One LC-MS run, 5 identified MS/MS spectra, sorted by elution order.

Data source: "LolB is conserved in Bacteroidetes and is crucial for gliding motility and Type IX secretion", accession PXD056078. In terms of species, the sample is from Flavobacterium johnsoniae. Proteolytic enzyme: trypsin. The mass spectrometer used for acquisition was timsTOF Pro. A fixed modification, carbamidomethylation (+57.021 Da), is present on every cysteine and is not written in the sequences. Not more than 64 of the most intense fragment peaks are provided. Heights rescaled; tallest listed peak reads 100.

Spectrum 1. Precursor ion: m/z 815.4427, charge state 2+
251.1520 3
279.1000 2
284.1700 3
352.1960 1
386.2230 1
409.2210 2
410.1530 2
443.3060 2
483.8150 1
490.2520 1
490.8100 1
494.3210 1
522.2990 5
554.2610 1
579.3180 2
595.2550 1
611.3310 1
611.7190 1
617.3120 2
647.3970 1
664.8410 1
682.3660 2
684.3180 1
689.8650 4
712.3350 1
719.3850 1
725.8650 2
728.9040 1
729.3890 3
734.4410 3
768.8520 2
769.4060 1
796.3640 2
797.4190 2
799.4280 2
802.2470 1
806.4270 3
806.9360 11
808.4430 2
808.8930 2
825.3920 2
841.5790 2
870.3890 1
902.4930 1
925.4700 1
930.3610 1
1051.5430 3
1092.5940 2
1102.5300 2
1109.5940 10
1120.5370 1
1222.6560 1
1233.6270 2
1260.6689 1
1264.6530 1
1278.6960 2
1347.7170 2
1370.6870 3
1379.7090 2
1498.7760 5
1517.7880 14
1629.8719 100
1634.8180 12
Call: IHTGIGTSESHILHK, 99%
Bonds covered: 10 of 14 | Taxon: Flavobacterium johnsoniae
Peak annotations: b2 (251.1520) | y2 (284.1700) | b3 (352.1960) | b4 (409.2210) | b5 (522.2990) | b6 (579.3180) | y11^2+ (611.3310) | b12^2+ (617.3120) | y5 (647.3970) | b13-H2O^2+ (664.8410) | y6 (734.4410) | p-H2O^2+ (806.4270) | p-NH3^2+ (806.9360) | y9 (1051.5430) | b11-H2O (1102.5300) | b11 (1120.5370) | b12 (1233.6270) | y12-H2O (1260.6689) | y12 (1278.6960) | y13 (1379.7090) | y14-H2O (1498.7760) | p (1629.8719)

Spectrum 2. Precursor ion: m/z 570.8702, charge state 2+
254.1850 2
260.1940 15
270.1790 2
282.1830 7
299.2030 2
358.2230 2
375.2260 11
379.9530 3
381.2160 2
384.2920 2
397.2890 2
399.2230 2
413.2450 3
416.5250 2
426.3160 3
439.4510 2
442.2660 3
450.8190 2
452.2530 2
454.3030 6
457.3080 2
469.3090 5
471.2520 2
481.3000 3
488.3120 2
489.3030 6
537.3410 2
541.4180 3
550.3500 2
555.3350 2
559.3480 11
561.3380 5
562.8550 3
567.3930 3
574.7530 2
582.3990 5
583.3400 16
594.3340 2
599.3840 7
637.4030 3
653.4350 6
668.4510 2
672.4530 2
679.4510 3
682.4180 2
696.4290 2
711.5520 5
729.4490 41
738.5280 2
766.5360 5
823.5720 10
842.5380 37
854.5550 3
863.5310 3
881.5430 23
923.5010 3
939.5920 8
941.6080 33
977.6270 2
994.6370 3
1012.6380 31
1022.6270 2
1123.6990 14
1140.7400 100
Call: KAVLGLALDLK, 99%
Bonds covered: 10 of 10
Peak annotations: y2 (260.1940) | b3-NH3 (282.1830) | b3 (299.2030) | y3 (375.2260) | b5 (469.3090) | y4 (488.3120) | b10-NH3^2+ (489.3030) | y5 (559.3480) | b6 (582.3990) | b7 (653.4350) | y7 (729.4490) | y8 (842.5380) | b9-H2O (863.5310) | b9 (881.5430) | y9 (941.6080) | b10 (994.6370) | y10 (1012.6380) | p (1140.7400)

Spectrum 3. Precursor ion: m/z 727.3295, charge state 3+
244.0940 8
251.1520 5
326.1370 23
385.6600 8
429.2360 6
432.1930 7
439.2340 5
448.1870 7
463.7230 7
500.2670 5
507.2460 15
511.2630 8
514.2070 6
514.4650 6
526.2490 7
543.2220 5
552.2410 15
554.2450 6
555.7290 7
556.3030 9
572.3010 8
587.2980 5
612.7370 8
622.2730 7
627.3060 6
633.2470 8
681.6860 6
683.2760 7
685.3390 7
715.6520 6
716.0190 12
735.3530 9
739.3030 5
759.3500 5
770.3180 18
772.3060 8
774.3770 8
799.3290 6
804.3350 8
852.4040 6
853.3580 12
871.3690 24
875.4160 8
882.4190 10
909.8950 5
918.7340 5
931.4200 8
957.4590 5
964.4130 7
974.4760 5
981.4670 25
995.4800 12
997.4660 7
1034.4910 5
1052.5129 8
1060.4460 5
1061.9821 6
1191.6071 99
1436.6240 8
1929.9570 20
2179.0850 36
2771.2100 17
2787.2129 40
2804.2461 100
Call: GGTGAIVEYFGEGATSMSCTGK, 90%
Bonds covered: 9 of 21
Peak annotations: internal-GEG (244.0940) | y7^2+ (385.6600) | b6-H2O (439.2340) | y4-NH3 (448.1870) | y5 (552.2410) | y11-H2O^2+ (555.7290) | b7 (556.3030) | y6 (683.2760) | b8 (685.3390) | y14-H2O^2+ (739.3030) | y7 (770.3180) | y15-NH3^2+ (804.3350) | y8-H2O (853.3580) | y8 (871.3690) | y17-H2O^2+ (909.8950) | b10 (995.4800) | b11-H2O (1034.4910) | b11 (1052.5129) | y21^2+ (1061.9821)

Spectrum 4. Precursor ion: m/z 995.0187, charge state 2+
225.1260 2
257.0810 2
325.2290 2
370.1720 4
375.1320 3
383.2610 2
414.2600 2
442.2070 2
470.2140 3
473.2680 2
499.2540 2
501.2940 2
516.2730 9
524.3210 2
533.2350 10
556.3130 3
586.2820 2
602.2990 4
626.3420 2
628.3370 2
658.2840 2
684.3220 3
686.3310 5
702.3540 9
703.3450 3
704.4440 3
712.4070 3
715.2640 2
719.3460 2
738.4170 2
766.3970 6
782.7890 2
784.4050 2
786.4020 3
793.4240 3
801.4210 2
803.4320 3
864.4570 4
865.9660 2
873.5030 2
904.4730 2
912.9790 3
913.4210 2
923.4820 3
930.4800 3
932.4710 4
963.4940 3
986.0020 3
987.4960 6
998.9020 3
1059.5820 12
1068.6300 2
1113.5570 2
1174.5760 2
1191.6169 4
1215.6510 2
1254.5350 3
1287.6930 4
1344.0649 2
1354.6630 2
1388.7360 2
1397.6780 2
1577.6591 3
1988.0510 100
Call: ENMILTVEPGIYIPANSK, 90%
Bonds covered: 6 of 17 | Taxon: Flavobacterium johnsoniae
Peak annotations: b3 (375.1320) | b4-H2O (470.2140) | y5-NH3 (499.2540) | y5 (516.2730) | b6 (702.3540) | b7-NH3 (784.4050) | b7 (801.4210) | y16-H2O^2+ (864.4570) | b8-NH3 (913.4210) | p-H2O^2+ (986.0020) | y10 (1059.5820) | y12 (1287.6930) | y13 (1388.7360)

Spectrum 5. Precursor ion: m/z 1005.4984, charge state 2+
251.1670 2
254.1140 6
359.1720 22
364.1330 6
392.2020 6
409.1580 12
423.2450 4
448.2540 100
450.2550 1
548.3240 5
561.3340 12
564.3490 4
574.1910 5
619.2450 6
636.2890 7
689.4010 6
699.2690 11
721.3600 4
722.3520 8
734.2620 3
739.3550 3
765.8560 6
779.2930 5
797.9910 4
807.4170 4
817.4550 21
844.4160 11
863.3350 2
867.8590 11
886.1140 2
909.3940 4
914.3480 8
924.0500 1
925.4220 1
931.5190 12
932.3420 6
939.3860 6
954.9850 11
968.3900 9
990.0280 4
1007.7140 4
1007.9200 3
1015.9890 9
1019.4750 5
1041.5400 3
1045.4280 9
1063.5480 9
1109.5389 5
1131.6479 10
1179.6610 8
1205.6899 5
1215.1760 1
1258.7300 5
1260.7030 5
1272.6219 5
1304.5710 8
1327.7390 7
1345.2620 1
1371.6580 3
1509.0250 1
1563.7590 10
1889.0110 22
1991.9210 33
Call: MNLYNDESLIQQIPGFK, 90%
Bonds covered: 6 of 16 | Taxon: Flavobacterium johnsoniae
Peak annotations: b3 (359.1720) | y4 (448.2540) | y5 (561.3340) | b5-NH3 (619.2450) | b5 (636.2890) | y6 (689.4010) | y7 (817.4550) | b7-NH3 (863.3350) | b11-NH3 (1304.5710)